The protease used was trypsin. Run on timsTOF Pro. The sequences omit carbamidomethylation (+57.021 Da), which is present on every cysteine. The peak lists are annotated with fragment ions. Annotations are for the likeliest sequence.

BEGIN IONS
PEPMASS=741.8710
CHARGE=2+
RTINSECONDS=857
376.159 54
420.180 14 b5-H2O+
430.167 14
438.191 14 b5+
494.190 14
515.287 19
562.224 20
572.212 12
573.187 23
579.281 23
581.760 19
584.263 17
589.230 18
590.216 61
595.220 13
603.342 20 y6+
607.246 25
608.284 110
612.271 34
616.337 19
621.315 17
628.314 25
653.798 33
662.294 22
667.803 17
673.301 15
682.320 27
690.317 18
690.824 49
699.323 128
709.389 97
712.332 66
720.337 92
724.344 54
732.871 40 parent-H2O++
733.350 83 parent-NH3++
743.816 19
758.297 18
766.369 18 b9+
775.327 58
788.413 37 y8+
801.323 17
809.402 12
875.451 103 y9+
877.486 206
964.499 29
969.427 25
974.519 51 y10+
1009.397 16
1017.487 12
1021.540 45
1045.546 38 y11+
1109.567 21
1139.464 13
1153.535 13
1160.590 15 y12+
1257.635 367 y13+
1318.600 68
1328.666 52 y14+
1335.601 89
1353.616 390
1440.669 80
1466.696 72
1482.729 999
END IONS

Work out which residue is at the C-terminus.
K, that is, lysine.

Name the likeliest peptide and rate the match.
1. GPAPDAVSANQGSAIK (99%)
Probably co-isolated: NNFSGSPAPPPAATR [z=2] - 376.159 (b3+); 515.287 (y5+); 607.246 (b6+); 709.389 (y7+); 775.327 (b8+); 877.486 (y9+); 1021.540 (y11+)